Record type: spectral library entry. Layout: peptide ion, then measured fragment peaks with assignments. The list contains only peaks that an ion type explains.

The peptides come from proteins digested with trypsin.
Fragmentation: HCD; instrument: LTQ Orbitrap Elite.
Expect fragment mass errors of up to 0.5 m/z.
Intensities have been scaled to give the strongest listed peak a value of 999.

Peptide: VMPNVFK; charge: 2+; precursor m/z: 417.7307
[
104.10 | 103 immonium M
120.07 | 42 immonium F
129.12 | 116 y1-H2O
147.07 | 101 y1
203.17 | 999 a2
231.14 | 97 b2
294.20 | 195 y2
302.78 | 278 y5++
393.28 | 139 y3
394.29 | 23 y3 13C
490.30 | 37 y4-NH3
507.39 | 114 y4
508.33 | 33 y4 13C
587.36 | 28 y5-NH3
604.39 | 971 y5
605.34 | 273 y5 13C
735.46 | 64 y6
736.45 | 30 y6 13C
]
Reliability: 99%